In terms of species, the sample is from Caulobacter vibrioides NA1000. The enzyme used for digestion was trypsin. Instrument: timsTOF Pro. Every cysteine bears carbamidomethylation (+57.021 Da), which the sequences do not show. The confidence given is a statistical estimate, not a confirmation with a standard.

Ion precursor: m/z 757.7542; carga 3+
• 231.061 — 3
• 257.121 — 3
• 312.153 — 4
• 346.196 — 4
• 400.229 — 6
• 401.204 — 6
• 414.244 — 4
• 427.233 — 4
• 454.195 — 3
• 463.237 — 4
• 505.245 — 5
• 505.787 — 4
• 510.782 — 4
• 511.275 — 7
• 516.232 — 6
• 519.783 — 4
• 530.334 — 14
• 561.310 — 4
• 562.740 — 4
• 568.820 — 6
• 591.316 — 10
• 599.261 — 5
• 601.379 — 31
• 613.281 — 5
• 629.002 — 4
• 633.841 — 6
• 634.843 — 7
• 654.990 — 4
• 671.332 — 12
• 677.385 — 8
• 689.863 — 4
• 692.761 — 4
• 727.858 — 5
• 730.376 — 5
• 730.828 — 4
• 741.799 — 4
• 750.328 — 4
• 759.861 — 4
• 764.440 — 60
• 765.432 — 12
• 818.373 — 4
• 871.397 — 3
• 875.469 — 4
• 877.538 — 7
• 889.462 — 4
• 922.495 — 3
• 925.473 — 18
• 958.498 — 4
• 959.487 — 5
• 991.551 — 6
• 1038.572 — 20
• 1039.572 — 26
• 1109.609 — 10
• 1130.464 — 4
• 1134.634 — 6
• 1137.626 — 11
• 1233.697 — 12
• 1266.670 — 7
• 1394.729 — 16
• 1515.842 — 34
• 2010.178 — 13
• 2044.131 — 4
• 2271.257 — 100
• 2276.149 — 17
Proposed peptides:
  LNNNRIEALVEQLYAINKR (prob. 99%)
Modifications: none
Elemental formula: C99H167N31O30
Calculated monoisotopic mass: 2270.2495 Da
Precursor mass error: -3.8 ppm
Share of listed intensity explained: 59%
Cleavages seen: 9 of 18
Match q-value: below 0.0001
Organism: Caulobacter vibrioides
Observed mass: 2270.241 Da
Fragment assignments: 530.334 (y4), 601.379 (y5), 764.440 (y6), 877.538 (y7), 1134.634 (y9), 1233.697 (y10), 2044.131 (y17), 925.473 (b8), 1038.572 (b9), 519.783 (b9++), 1137.626 (b10), 1266.670 (b11), 633.841 (b11++), 1394.729 (b12), 400.229 (y3-NH3), 765.432 (y13-NH3++), 510.782 (b9-H2O++), 511.275 (b9-NH3++), 2271.257 (parent), 1039.572 (b9 M+1)